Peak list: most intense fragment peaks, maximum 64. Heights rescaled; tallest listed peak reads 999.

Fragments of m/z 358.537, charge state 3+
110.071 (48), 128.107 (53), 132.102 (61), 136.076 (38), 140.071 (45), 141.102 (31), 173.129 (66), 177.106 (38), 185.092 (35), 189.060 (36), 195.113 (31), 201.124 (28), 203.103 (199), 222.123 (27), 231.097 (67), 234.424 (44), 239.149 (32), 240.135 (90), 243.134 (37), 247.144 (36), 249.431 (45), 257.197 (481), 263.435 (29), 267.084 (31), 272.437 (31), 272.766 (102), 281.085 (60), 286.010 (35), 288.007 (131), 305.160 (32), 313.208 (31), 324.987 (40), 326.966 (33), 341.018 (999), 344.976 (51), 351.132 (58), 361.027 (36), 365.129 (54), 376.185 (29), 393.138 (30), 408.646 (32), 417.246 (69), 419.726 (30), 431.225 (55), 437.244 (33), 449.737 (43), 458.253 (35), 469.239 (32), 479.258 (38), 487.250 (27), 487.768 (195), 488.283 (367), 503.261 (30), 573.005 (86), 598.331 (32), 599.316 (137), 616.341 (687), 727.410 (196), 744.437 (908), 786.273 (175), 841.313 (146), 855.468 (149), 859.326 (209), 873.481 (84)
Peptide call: VTEKQAREL [99%]
Calculated monoisotopic mass: 1072.5877 Da
Bond coverage: 7 of 8
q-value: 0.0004
Protein: Signal transducer and activator of transcription 6 (STAT6, P42226)
Neutral mass: 1072.589 Da
Fragment annotation:
110.071 48 ?
128.107 53 ?
132.102 61 y1
136.076 38 ?
140.071 45 ?
141.102 31 ?
173.129 66 a2
177.106 38 ?
185.092 35 ?
189.060 36 ?
195.113 31 ?
201.124 28 b2
203.103 199 internal-TE-28
222.123 27 ?
231.097 67 internal-TE
234.424 44 ?
239.149 32 ?
240.135 90 ?
243.134 37 y2-18
247.144 36 ?
249.431 45 ?
257.197 481 ?
263.435 29 ?
267.084 31 ?
272.437 31 ?
272.766 102 ?
281.085 60 ?
286.010 35 ?
288.007 131 ?
305.160 32 ?
313.208 31 ?
324.987 40 ?
326.966 33 ?
341.018 999 ?
344.976 51 ?
351.132 58 ?
361.027 36 ?
365.129 54 ?
376.185 29 ?
393.138 30 ?
408.646 32 ?
417.246 69 y3
419.726 30 ?
431.225 55 ?
437.244 33 y7^2+
449.737 43 ?
458.253 35 ?
469.239 32 ?
479.258 38 y8-17^2+
487.250 27 internal-TEKQ
487.768 195 y8^2+
488.283 367 y4
503.261 30 ?
573.005 86 ?
598.331 32 y5-18
599.316 137 y5-17
616.341 687 y5
727.410 196 y6-17
744.437 908 y6
786.273 175 ?
841.313 146 ?
855.468 149 y7-18
859.326 209 ?
873.481 84 y7

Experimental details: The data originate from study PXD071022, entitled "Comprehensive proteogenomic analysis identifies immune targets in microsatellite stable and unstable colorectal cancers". Origin (species): Homo sapiens. Protease digestion: not performed. Tandem mass spectra were obtained on Orbitrap Ascend.